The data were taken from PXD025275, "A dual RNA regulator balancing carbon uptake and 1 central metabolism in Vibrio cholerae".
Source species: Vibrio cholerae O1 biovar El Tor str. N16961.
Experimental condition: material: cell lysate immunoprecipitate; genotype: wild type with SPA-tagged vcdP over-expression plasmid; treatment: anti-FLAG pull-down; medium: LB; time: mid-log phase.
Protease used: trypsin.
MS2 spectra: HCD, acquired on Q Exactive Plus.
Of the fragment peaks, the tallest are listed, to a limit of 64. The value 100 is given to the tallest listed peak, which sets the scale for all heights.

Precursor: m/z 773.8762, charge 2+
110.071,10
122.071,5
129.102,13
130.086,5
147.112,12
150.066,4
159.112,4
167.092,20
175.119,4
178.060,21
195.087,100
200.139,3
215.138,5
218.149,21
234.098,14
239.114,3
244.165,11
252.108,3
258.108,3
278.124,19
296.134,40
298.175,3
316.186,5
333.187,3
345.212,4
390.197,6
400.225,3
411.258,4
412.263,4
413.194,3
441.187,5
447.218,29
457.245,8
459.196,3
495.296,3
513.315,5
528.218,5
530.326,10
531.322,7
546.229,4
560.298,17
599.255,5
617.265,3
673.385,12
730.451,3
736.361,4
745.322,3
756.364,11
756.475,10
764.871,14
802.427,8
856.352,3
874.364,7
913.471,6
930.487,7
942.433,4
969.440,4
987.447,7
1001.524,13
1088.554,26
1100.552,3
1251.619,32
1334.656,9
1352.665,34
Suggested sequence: GHTYSAQELLGGDAK
Confidence: almost certain, 99%
Modified residues: none | Molecular formula: C66H103N19O24 | Monoisotopic mass: 1545.7423 Da | Error: -2.9 ppm | Intensity explained: 75% | Backbone bonds with an ion: 12 of 14 | Taxon: Vibrio cholerae | Precursor neutral mass: 1545.738 Da
Assignments:
147.112 → y1
218.149 → y2
390.197 → y4
447.218 → y5
560.298 → y6
673.385 → y7
802.427 → y8
930.487 → y9
1001.524 → y10
1088.554 → y11
1251.619 → y12
1352.665 → y13
195.087 → b2
296.134 → b3
459.196 → b4
546.229 → b5
617.265 → b6
745.322 → b7
874.364 → b8
987.447 → b9
129.102 → y1-H2O
130.086 → y1-NH3
200.139 → y2-H2O
1334.656 → y13-H2O
736.361 → y14-H2O++
278.124 → b3-H2O
441.187 → b4-H2O
528.218 → b5-H2O
599.255 → b6-H2O
856.352 → b8-H2O
969.440 → b9-H2O
167.092 → a2
764.871 → precursor-H2O++
239.114 → int(HT)
258.108 → int(QE)
110.071 → imm(H)